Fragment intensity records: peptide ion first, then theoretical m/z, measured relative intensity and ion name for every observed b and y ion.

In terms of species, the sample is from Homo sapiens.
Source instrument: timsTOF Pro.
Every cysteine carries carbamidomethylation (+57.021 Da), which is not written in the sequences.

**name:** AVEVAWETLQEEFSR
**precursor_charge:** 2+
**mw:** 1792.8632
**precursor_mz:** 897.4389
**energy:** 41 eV
# peak_mz|norm. int.|Annotation
262.15|46.6|y2
300.16|58.2|b3
399.22|42.1|b4
409.22|27.7|y3
470.26|64.1|b5
538.26|27.4|y4
656.34|38.7|b6
667.30|49.0|y5
785.38|60.9|b7
795.36|100.0|y6
886.43|18.2|b8
908.45|27.4|y7
999.51|27.7|b9
1009.49|69.2|y8
1127.57|19.9|b10
1138.54|76.4|y9
1256.62|22.3|b11
1324.62|74.3|y10
1385.66|25.7|b12
1395.65|26.0|y11
1494.72|30.1|y12
1623.76|26.0|y13
$$$$

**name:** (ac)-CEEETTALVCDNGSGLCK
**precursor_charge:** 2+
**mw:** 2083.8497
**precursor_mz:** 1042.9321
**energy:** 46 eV
# peak_mz|norm. int.|Annotation
307.14|46.2|y2
461.13|68.2|b3
477.25|71.7|y4
564.28|42.8|y5
590.18|57.2|b4
621.30|43.9|y6
691.22|100.0|b5
735.35|69.4|y7
792.27|64.2|b6
850.37|27.7|y8
863.31|44.5|b7
976.39|36.4|b8
1010.40|46.8|y9
1075.46|28.9|b9
1109.47|53.8|y10
1222.56|30.1|y11
1235.49|21.4|b10
1293.59|37.6|y12
1394.64|20.8|y13
$$$$

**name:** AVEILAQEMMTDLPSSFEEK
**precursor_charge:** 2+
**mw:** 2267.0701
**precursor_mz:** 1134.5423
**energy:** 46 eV
# peak_mz|norm. int.|Annotation
276.16|29.4|y2
300.16|44.5|b3
405.20|37.7|y3
413.24|90.1|b4
526.32|20.5|b5
597.36|54.4|b6
639.30|12.0|y5
725.42|36.0|b7
726.33|23.3|y6
823.38|100.0|y7
854.46|69.2|b8
936.47|69.2|y8
985.50|20.2|b9
1051.49|65.1|y9
1116.54|6.8|b10
1152.54|49.7|y10
1217.59|12.0|b11
1283.58|16.1|y11
1332.62|32.9|b12
1414.62|31.9|y12
1445.70|16.1|b13
1543.67|6.8|y13
1671.72|24.3|y14
$$$$

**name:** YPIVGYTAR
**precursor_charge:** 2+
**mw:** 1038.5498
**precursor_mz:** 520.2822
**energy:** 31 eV
# peak_mz|norm. int.|Annotation
473.28|38.7|b4
510.27|24.8|y4
567.29|77.1|y5
666.36|100.0|y6
693.36|25.6|b6
779.44|31.2|y7
876.49|34.2|y8
$$$$

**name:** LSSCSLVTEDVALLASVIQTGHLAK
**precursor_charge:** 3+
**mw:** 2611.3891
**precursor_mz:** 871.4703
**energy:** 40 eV
# peak_mz|norm. int.|Annotation
468.29|38.2|y4
535.22|100.0|b5
648.30|57.3|b6
747.37|40.1|b7
867.50|70.7|y8
883.00|63.0|y17^2+
933.52|53.5|y18^2+
983.05|12.1|y19^2+
1039.60|70.1|y20^2+
1053.61|63.7|y10
1083.11|52.9|y21^2+
1124.64|57.3|y11
1163.13|43.9|y22^2+
1191.56|13.4|b11
1237.73|36.3|y12
1262.59|30.6|b12
1350.81|36.3|y13
$$$$

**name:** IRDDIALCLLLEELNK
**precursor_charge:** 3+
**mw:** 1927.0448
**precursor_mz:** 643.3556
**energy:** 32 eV
# peak_mz|norm. int.|Annotation
429.75|100.0|y7^2+
479.24|20.9|b8^2+
500.25|83.8|b4
613.33|57.1|b5
632.32|67.6|y5
684.37|69.5|b6
745.41|18.1|y6
797.45|78.1|b7
858.49|57.1|y7
957.48|23.8|b8
971.58|23.8|y8
1070.57|31.4|b9
1183.65|50.5|b10
$$$$

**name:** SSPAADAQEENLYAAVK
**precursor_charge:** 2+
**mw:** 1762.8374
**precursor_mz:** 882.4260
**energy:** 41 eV
# peak_mz|norm. int.|Annotation
388.26|90.5|y4
551.32|100.0|y5
728.32|61.4|b8
907.49|20.5|y8
1036.53|52.0|y9
1350.65|46.5|y12
$$$$

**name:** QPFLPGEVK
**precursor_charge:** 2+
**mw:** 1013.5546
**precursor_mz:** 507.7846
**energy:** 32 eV
# peak_mz|norm. int.|Annotation
246.18|74.0|y2
432.25|100.0|y4
529.30|63.4|y5
789.45|38.2|y7
886.50|48.9|y8
$$$$

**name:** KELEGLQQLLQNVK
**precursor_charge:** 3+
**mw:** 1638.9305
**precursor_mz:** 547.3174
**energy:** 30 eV
# peak_mz|norm. int.|Annotation
258.14|43.9|b2
360.22|37.9|y3
399.72|59.1|b7^2+
488.28|54.1|y4
500.27|52.5|b4
557.29|100.0|b5
601.37|65.7|y5
670.38|42.9|b6
714.45|50.5|y6
798.44|71.7|b7
842.51|39.9|y7
926.49|38.9|b8
970.57|60.1|y8
1039.58|27.8|b9
1140.67|16.2|y10
$$$$

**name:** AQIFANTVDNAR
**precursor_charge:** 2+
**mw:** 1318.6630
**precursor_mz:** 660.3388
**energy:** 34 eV
# peak_mz|norm. int.|Annotation
200.10|10.7|b2
246.16|4.2|y2
313.19|20.9|b3
360.20|10.2|y3
460.26|8.6|b4
475.23|16.3|y4
531.29|8.0|b5
574.29|28.6|y5
645.34|7.5|b6
675.34|21.9|y6
746.38|9.5|b7
789.38|70.0|y7
845.45|2.3|b8
860.42|99.8|y8
960.48|2.3|b9
1007.49|100.0|y9
1120.57|47.6|y10
1248.63|1.1|y11
$$$$

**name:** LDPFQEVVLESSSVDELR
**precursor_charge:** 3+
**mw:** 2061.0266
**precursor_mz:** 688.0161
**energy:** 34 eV
# peak_mz|norm. int.|Annotation
288.20|62.2|y2
532.27|46.5|y4
601.30|45.9|b5
631.34|40.6|y5
730.34|31.9|b6
805.41|100.0|y7
829.41|31.3|b7
892.44|47.6|y8
928.48|77.3|b8
1021.48|42.2|y9
1134.56|39.5|y10
$$$$

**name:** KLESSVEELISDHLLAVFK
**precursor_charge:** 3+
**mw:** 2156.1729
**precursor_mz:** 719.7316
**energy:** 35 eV
# peak_mz|norm. int.|Annotation
294.18|55.9|y2
451.73|100.0|b8^2+
515.29|93.4|y9^2+
545.29|68.4|b5
734.37|55.9|b13^2+
902.45|44.1|b8
942.54|75.0|y8
1015.53|38.2|b9
1142.66|46.3|y10
$$$$